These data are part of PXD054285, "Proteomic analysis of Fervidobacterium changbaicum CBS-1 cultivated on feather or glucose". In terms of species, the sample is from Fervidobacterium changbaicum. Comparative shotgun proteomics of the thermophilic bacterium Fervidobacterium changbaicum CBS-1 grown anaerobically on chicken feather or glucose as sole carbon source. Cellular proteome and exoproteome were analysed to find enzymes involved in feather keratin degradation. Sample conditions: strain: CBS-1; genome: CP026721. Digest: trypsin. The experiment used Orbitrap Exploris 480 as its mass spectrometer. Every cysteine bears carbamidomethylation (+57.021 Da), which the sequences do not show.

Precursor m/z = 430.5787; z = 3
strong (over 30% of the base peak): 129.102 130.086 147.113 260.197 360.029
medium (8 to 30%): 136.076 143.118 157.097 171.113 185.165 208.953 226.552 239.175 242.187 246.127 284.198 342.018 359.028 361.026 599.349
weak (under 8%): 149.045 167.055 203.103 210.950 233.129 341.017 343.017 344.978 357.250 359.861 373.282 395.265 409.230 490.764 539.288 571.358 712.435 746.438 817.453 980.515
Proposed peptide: LVPYADEAKKR
Estimated confidence: 90%
Monoisotopic mass: 1288.7139 Da | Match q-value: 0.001 | Precursor neutral mass: 1288.714 Da | Order not shown by the fragments: L1-V2, A5-R11
Peak identities: 817.453: y7; 409.230: y7^2; 980.515: y8; 490.764: y8^2; 539.288: y9^2; 359.861: y9^3; 185.165: a2; 136.076: imm(Y)